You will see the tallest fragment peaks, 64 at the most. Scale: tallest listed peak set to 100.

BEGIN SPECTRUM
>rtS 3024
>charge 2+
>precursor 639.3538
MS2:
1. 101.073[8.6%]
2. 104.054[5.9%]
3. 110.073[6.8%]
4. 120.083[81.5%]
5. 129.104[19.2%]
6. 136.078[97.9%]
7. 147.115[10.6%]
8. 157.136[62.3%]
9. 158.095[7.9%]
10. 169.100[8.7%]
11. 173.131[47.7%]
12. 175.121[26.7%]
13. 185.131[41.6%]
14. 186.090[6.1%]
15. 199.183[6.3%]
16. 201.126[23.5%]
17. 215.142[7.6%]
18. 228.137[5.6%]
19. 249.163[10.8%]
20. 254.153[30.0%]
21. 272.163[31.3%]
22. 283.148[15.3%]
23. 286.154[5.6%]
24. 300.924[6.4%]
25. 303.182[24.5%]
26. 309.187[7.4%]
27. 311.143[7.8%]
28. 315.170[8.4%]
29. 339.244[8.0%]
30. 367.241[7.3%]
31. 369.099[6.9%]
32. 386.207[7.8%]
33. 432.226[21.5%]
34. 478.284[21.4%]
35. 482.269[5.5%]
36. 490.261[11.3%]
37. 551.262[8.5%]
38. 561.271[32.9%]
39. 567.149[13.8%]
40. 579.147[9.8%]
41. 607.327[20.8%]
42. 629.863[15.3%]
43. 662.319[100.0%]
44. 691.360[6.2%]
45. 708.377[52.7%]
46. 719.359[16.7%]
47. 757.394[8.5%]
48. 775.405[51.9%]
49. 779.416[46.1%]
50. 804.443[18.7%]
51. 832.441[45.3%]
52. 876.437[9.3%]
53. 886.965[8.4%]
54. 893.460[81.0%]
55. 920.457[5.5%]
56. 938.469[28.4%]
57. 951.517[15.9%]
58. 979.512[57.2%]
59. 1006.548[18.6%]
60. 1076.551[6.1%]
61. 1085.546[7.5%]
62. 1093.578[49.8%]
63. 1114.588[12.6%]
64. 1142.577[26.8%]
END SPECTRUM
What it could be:
- ALSLNATEGFVR: very strong
Error: +12.1 ppm
Share of listed intensity explained: 47%
Bonds covered: 8 of 11
Protein: Dihydrolipoyl dehydrogenase (lpdA, A0AAW9K3A7)
Residues: 389-400
Observed mass: 1276.693 Da
Explained peaks: 175.12 [y1], 478.28 [y4], 607.33 [y5], 708.38 [y6], 779.42 [y7], 893.46 [y8], 1006.55 [y9], 1093.58 [y10], 185.13 [b2], 272.16 [b3], 158.10 [y1-17], 876.44 [y8-17], 1076.55 [y10-17], 254.15 [b3-18], 367.24 [b4-18], 482.27 [b5-17], 157.14 [a2], 173.13 [int(LS-28)], 186.09 [int(NA)], 201.13 [int(LS)], 228.14 [int(LN)], 315.17 [int(SLN)], 386.21 [int(SLNA)], 120.08 [immonium F]
Probably mixed in: GSSYRPAIFYLTEEQR (3+, m/z 639.66): 303.18 [y2], 432.23 [y3], 551.26 [b5], 561.27 [y4], 662.32 [y5], 719.36 [b7], 775.41 [y6], 832.44 [b8], 938.47 [y7], 979.51 [b9], 1085.55 [y8], 1142.58 [b10]

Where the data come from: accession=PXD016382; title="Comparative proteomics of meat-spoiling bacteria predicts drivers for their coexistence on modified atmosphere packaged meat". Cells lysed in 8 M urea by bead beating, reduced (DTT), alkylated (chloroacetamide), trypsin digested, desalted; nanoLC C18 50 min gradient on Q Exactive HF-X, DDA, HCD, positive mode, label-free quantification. Experimental condition: material: bacterial cells; medium: meat simulation medium; time: exponential growth phase. Proteolysis was carried out with trypsin. Data were collected with HCD fragmentation on Q Exactive HF-X.